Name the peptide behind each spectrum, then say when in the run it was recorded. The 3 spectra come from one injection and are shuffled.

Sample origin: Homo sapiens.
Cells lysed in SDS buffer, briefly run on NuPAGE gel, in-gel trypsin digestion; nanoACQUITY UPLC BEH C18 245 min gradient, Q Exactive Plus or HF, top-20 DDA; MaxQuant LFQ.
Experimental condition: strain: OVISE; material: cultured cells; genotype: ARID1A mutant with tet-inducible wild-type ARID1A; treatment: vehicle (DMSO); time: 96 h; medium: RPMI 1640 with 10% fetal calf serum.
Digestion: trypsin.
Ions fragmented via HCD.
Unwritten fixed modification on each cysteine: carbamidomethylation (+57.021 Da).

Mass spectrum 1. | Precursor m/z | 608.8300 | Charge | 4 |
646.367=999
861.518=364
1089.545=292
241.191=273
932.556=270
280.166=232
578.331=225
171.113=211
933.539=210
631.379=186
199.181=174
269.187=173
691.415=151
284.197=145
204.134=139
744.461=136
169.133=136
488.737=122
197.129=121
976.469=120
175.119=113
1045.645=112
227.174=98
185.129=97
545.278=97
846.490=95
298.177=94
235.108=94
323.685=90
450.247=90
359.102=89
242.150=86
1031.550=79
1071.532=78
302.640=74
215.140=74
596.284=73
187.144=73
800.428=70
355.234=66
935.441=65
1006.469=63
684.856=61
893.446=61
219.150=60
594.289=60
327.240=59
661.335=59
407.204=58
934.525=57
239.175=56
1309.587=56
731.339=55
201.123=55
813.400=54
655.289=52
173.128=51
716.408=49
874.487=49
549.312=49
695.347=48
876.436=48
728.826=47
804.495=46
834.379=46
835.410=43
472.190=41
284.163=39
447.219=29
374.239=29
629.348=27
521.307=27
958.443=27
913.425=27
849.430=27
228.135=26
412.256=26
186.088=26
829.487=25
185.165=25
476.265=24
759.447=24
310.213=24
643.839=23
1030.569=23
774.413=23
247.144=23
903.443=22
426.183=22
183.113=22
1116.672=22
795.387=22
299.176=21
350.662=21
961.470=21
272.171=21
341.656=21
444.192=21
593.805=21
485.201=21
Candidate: [+42.0106]-HHGPQTLYLPVTLSSIPVFQR - very high
Fragment matches: y1 = 175.119; int(PVT-18) = 280.166; int(PVT) = 298.177; int(LPV) = 310.213; y5(2+) = 323.685; b6-18(2+) = 341.656; b6(2+) = 350.662; b7(2+) = 407.204; y3 = 450.247; b8(2+) = 488.737; b9(2+) = 545.278; y4 = 549.312; b10(2+) = 593.805; y5-17 = 629.348; y5 = 646.367; b12-18(2+) = 684.856; y6 = 759.447; b7-18 = 795.387; b7 = 813.400; y7 = 846.490; b8-18 = 958.443; b8 = 976.469; b9-18 = 1071.532; b9 = 1089.545
Elution time: 205.4 minutes

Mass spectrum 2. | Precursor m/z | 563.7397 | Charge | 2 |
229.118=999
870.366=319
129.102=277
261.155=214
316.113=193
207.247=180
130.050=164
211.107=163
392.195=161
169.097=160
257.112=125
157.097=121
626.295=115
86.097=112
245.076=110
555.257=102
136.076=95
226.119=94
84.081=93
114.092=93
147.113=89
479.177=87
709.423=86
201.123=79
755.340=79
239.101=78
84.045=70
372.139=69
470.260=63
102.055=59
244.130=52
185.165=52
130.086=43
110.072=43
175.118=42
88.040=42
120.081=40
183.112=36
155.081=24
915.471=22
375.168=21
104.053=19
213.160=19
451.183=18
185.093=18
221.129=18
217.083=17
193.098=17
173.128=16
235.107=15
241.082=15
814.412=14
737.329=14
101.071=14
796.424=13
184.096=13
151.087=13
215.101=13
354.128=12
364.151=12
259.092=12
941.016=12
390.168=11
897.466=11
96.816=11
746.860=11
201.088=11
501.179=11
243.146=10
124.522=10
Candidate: [+42.0106]-DVDEAYMNK - very high
Fragment matches: immonium E-18 = 84.045; immonium K-17 = 84.081; immonium D = 88.040; immonium E = 102.055; immonium M = 104.053; y1-18 = 129.102; a1 = 130.050; y1-17 = 130.086; immonium Y = 136.076; y1 = 147.113; int(EA) = 201.088; int(VD) = 215.101; int(DE-28) = 217.083; a2 = 229.118; int(AY) = 235.107; b2-18 = 239.101; y2-18 = 243.146; y2-17 = 244.130; int(DE) = 245.076; b2 = 257.112; y2 = 261.155; int(DEA) = 316.113; b3-18 = 354.128; int(EAY) = 364.151; b3 = 372.139; y3-17 = 375.168; y3 = 392.195; int(DEAY) = 479.177; b4 = 501.179; y4 = 555.257; y5 = 626.295; y6-18 = 737.329; y6 = 755.340; y7 = 870.366
Elution time: 63.3 minutes

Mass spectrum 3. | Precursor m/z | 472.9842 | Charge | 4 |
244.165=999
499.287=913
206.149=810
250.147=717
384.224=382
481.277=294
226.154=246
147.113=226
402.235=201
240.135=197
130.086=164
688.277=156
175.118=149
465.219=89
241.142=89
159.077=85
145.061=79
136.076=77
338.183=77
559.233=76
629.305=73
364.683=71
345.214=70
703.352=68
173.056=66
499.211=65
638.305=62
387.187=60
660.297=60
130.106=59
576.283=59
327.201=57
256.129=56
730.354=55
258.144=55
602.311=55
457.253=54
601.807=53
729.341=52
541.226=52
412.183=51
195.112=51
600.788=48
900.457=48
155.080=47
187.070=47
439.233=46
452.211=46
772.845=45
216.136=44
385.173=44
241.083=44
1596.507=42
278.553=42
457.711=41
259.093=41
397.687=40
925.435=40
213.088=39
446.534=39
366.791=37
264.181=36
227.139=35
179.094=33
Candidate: DGEKEESKKEETPGTPK - very high
Fragment matches: y1-17 = 130.086; a2 = 145.061; y1 = 147.113; int(PG) = 155.080; int(GT) = 159.077; b2 = 173.056; int(GE) = 187.070; int(SK) = 216.136; y2-18 = 226.154; y2-17 = 227.139; int(EK-18) = 240.135; int(EE-18) = 241.083; y5-18(2+) = 241.142; y2 = 244.165; y5(2+) = 250.147; int(TPG) = 256.129; int(EK) = 258.144; int(EE) = 259.093; y3-18 = 327.201; y3 = 345.214; y4-18 = 384.224; int(ETPG) = 385.173; int(EKE) = 387.187; y4 = 402.235; b4-18 = 412.183; b8(2+) = 452.211; y5-18 = 481.277; y5 = 499.287; b5-18 = 541.226; b5 = 559.233; b6 = 688.277; b14(2+) = 772.845
Elution time: 30.2 minutes